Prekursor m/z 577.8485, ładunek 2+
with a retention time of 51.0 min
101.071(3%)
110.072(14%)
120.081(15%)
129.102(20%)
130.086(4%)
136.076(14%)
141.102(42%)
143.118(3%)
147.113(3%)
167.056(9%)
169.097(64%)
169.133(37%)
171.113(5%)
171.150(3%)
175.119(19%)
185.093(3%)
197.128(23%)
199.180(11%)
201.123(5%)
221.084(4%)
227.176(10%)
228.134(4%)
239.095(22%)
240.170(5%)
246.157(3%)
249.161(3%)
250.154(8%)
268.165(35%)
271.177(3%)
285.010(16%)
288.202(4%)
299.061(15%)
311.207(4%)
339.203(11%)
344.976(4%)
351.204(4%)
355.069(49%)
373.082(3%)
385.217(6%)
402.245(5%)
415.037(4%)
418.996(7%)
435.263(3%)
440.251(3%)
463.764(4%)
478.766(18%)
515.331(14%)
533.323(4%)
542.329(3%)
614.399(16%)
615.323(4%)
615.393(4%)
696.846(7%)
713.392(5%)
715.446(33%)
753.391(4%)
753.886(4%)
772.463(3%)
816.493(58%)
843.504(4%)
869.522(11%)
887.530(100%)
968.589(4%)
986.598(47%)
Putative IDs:
* APVATTVINIR | high, 99%
PTMs: none
Monoisotopic mass: 1153.6819 Da
Mass error: +0.5 ppm
Explained intensity: 66%
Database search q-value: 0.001
Protein: Interferon induced transmembrane protein 3 (IFITM3, A0A0B8RSR9)
Neutral mass: 1153.682 Da
Order not fixed by the main ion series: none
Identified fragments: 141.102 (a2), 143.118 (int. VA-CO), 169.097 (b2), 169.133 (int. PV-CO), 171.113 (int. VA), 175.119 (y1), 197.128 (int. PV), 201.123 (int. TV), 228.134 (int. IN), 240.170 (a3), 250.154 (b3-H2O), 268.165 (b3), 271.177 (y2-NH3), 288.202 (y2), 311.207 (a4), 339.203 (b4), 385.217 (y3-NH3), 402.245 (y3), 435.263 (y8-H2O++), 440.251 (b5), 515.331 (y4), 533.323 (y10-H2O++), 542.329 (y10++), 614.399 (y5), 715.446 (y6), 816.493 (y7), 869.522 (y8-H2O), 887.530 (y8), 968.589 (y9-H2O), 986.598 (y9)

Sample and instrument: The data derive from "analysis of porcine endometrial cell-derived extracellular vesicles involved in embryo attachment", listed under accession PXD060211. This sample is of Sus scrofa domesticus origin. Recorded for this sample: strain: primary endometrial cells; material: extracellular vesicles from cell culture medium; medium: DMEM without fetal bovine serum. Peptides were generated by digestion with trypsin. Which instrument? Q Exactive.